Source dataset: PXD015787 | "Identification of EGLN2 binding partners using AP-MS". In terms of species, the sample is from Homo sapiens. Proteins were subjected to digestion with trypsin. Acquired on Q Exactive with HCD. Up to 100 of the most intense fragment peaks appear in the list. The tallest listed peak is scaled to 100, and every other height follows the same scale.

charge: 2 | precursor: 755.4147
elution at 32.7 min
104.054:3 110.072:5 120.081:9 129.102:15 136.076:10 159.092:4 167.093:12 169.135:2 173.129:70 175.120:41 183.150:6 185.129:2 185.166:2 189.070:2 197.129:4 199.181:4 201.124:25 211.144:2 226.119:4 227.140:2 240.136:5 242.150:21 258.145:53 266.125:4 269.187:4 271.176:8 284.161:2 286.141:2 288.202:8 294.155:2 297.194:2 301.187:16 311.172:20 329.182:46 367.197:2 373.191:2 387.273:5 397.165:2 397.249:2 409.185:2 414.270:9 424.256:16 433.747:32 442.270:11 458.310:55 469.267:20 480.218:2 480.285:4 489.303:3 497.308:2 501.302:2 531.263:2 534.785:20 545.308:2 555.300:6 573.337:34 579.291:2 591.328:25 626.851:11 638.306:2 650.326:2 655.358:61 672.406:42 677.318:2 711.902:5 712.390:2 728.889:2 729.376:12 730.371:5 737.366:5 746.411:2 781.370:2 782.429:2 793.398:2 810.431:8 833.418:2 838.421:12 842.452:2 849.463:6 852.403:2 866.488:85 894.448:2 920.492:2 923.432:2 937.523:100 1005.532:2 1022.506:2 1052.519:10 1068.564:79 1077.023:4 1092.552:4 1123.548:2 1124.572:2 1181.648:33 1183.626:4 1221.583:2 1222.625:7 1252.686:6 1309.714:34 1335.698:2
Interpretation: SIGALMAH(+57.02)VDAVIR, probability 90%
Modifications: carbamidomethylation on H8
Molecular formula: C65H112N20O19S
Calculated mass: 1508.8133 Da
Error: +1.0 ppm
Bond coverage: 13 of 13
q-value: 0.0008
Measured neutral mass: 1508.815 Da
Stretches of unproven order: none
Fragment annotation:
mz,ion
104.05,immonium M
110.07,immonium H
173.13,a2
175.12,y1
185.13,AL internal
201.12,b2
240.14,b3-H2O
242.15,IGA internal
258.15,b3
266.13,AH(+57.02) internal
271.18,y2-NH3
286.14,VDA internal
288.20,y2
294.16,H(+57.02)V internal
301.19,a4
311.17,b4-H2O
329.18,b4
373.19,GALM internal
387.27,y3
397.17,MAH(+57.02) internal
409.19,H(+57.02)VD internal
414.27,a5
424.26,b5-H2O
433.75,y7^2
442.27,b5
458.31,y4
469.27,y8^2
480.22,AH(+57.02)VD internal
534.79,y9^2
555.30,b6-H2O
573.34,y5
591.33,y10^2
626.85,y11^2
655.36,y12^2
672.41,y6
711.90,y13^2
746.41,p-H2O^2
810.43,a8
838.42,b8
849.46,y7-NH3
866.49,y7
920.49,y8-NH3
937.52,y8
1052.52,b10
1068.56,y9
1123.55,b11
1181.65,y10
1222.63,b12
1252.69,y11
1309.71,y12